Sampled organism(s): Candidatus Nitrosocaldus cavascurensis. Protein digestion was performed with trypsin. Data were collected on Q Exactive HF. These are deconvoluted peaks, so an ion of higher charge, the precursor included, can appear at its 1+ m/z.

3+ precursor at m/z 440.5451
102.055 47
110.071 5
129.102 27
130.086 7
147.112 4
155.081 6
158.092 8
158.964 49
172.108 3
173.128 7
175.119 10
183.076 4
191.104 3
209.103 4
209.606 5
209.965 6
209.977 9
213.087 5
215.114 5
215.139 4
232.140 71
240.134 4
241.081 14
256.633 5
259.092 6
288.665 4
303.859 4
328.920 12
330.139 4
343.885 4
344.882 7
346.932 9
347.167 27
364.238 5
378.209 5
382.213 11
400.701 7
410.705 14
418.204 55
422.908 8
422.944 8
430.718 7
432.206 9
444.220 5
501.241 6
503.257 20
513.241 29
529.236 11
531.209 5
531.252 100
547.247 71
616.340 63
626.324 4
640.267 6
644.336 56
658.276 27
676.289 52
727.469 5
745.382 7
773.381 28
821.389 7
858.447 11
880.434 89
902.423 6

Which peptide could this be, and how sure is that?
{"ARESSIEEAN[Deamidated]GR": "99%"}

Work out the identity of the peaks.
175.12 y1 | 232.14 y2 | 347.17 y3 | 418.20 y4 | 209.61 y4²⁺ | 547.25 y5 | 676.29 y6 | 444.22 b4 | 531.25 b5 | 644.34 b6 | 773.38 b7 | 902.42 b8 | 158.09 y1-NH3 | 215.11 y2-NH3 | 330.14 y3-NH3 | 529.24 y5-H2O | 658.28 y6-H2O | 513.24 b5-H2O | 626.32 b6-H2O | 503.26 a5 | 616.34 a6 | 745.38 a7 | 241.08 int EE-H2O | 259.09 int EE | 102.06 immonium E

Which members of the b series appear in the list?
b4, b5, b6, b7 and b8.

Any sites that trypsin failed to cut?
1 left uncut: after R2.

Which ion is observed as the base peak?
The peak at m/z 531.252 is the ion b5, which here means the first 5 residues (ARESS), charge 1+.